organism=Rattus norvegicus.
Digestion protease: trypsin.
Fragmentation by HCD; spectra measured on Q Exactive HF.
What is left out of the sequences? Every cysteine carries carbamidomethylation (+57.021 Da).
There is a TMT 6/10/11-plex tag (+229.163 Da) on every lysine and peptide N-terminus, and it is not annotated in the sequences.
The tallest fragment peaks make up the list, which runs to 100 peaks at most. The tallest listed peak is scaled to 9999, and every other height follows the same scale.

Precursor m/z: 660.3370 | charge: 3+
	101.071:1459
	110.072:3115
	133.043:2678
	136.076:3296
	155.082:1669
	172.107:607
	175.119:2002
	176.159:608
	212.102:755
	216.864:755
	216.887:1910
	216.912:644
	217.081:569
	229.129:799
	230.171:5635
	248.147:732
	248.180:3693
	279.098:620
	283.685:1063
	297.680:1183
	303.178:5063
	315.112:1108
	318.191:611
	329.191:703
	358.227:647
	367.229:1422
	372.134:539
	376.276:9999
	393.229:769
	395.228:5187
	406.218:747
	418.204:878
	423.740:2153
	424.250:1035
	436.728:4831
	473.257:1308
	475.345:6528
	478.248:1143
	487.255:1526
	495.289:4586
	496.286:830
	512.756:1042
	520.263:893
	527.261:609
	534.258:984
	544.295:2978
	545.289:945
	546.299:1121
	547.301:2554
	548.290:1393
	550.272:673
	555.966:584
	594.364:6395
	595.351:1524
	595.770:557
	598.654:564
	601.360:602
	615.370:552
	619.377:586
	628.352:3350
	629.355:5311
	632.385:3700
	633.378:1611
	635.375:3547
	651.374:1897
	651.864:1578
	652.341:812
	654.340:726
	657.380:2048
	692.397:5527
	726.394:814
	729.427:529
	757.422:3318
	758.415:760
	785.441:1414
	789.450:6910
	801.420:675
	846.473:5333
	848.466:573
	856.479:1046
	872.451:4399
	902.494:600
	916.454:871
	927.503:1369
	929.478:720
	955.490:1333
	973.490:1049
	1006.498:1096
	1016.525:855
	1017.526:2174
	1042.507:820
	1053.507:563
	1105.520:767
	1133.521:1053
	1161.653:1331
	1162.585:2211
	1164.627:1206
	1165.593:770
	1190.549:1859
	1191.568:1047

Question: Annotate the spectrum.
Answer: 376.276: y1; 475.345: y2; 635.375: y3; 318.191: y3++; 692.397: y4; 789.450: y5; 395.228: y5++; 846.473: y6; 423.740: y6++; 1006.498: y7; 367.229: b1; 424.250: b2; 495.289: b3; 248.147: b3++; 594.364: b4; 297.680: b4++; 757.422: b5; 872.451: b6; 436.728: b6++; 973.490: b7; 487.255: b7++; 1133.521: b8; 1190.549: b9; 595.770: b9++; 955.490: b7-H2O; 478.248: b7-H2O++; 729.427: a5; 654.340: parent-H2O+++; 155.082: int. GP; 212.102: int. GPG; 217.081: int. DT; 279.098: int. YD; 315.112: int. CGP; 372.134: int. CGPG; 110.072: imm. H; 133.043: imm. C(cam); 136.076: imm. Y; 230.171: tag ion

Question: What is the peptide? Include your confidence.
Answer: HGAVYDTCGPGCVK [firm]

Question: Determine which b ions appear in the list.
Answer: b1, b2, b3, b4, b5, b6, b7, b8 and b9.

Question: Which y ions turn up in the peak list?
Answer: y1, y2, y3, y4, y5, y6 and y7.

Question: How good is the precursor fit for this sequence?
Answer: m/z calculated: 660.3342. Resulting error: +4.3 ppm.

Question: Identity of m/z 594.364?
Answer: The peak at m/z 594.364 belongs to b4, i.e. the first 4 residues (HGAV), charge 1+.